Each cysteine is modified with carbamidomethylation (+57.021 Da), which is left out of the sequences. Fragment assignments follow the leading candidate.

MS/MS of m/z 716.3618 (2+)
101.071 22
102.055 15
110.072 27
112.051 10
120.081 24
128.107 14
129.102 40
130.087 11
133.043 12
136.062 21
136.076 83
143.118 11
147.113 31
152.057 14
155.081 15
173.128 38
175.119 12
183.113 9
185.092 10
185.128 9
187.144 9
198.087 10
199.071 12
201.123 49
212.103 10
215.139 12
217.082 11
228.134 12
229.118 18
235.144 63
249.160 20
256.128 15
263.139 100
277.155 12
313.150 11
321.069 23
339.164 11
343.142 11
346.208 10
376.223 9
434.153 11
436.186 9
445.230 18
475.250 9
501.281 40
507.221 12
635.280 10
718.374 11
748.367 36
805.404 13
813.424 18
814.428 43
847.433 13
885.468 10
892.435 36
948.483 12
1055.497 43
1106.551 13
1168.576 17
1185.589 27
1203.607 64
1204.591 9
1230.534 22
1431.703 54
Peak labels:
  147.113 y(1) +K
  436.186 y(3) +CE
  507.221 y(4) +A
  635.280 y(5) +Q
  748.367 y(6) +L
  847.433 y(7) +V
  948.483 y(8) +T
  1106.551 y(10) +GT
  1203.607 y(11) +P
  229.118 b(2) +VE
  129.102 y(1)-H2O
  130.087 y(1)-NH3
  1185.589 y(11)-H2O
  201.123 a(2)
  256.128 int PGT
  101.071 imm. Q
  102.055 imm. E
  133.043 imm. C(cam)
Candidates:
1. VEPGTTVLQACEK, probability 99%
Mods: only the fixed ones
Chemical formula: C60H102N16O22S
Calculated mass: 1430.7075 Da
Share of listed intensity explained: 29%
Bonds covered: 9 of 12
From protein: NADH-ubiquinone oxidoreductase 75 kDa subunit, mitochondrial (Ndufs1, Q91VD9)
Location: 43-55

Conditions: This sample is of Mus musculus origin. Conditions of this sample: strain: NOD; material: pancreatic islets. The protease here was trypsin. MS/MS acquired on timsTOF. Fragments with a clear isotope pattern were recalculated as singly charged ions.